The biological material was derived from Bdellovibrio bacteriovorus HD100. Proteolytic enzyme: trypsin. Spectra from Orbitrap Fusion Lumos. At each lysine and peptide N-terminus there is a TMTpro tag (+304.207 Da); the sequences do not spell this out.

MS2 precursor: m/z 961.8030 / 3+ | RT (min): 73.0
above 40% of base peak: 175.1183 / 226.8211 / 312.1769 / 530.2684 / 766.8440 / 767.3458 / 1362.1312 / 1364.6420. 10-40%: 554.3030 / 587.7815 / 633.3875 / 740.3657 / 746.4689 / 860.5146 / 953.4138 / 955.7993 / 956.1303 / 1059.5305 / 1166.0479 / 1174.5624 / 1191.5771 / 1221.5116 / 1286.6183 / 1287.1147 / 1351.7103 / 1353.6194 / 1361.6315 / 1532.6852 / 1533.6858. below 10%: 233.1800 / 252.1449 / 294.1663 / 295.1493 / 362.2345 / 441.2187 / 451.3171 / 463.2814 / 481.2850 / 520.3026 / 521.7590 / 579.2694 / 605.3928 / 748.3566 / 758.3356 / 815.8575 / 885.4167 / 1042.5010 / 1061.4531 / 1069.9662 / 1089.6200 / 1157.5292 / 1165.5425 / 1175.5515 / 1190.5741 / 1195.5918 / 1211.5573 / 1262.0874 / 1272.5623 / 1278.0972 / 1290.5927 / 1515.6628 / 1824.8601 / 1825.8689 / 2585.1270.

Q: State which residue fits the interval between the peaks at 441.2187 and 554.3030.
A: They sit 113.0843 apart, and that matches leucine or isoleucine (L/I) (residue mass 113.0841).

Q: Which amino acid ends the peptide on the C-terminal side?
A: Residue: arginine (R).

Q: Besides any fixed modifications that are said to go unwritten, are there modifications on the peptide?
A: The answer is no.

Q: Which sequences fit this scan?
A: {"GTGLLNTQFDGWDDYRGEIEHR": "99%"}

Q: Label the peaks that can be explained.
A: {"y(1)": 175.1183, "y(2)-H2O": 294.1663, "y(2)-NH3": 295.1493, "y(2)": 312.1769, "b(1)": 362.2345, "y(3)": 441.2187, "b(2)": 463.2814, "b(3)": 520.3026, "y(8)-NH3++": 521.7590, "y(8)++": 530.2684, "y(4)": 554.3030, "y(9)-NH3++": 579.2694, "y(9)++": 587.7815, "a(4)": 605.3928, "b(4)": 633.3875, "y(6)": 740.3657, "b(5)": 746.4689, "y(12)-NH3++": 758.3356, "y(12)++": 766.8440, "y(12)++ isotope": 767.3458, "b(6)": 860.5146, "y(15)-NH3++": 953.4138, "precursor-H2O+++": 955.7993, "precursor-NH3+++": 956.1303, "y(8)-NH3": 1042.5010, "y(8)": 1059.5305, "b(8)": 1089.6200, "y(9)-NH3": 1157.5292, "b(18)++": 1165.5425, "b(18)++ isotope": 1166.0479, "y(9)": 1174.5624, "y(10)-NH3": 1272.5623, "b(20)-NH3++": 1278.0972, "b(20)++": 1286.6183, "b(20)++ isotope": 1287.1147, "b(10)": 1351.7103, "y(12)-NH3": 1515.6628, "y(12)": 1532.6852, "y(12) isotope": 1533.6858, "b(14)": 1824.8601, "b(14) isotope": 1825.8689}

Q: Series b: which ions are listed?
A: b1, b2, b3, b4, b5, b6, b8, b10, b14, b18 and b20.

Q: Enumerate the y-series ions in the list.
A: y1, y2, y3, y4, y6, y8, y9 and y12.

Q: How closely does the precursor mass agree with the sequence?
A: Calculation gives m/z 961.8042, hence an error of -1.3 ppm.

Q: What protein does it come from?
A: Large ribosomal subunit assembly factor BipA (typA, Q6MRF0), residues 463 to 484.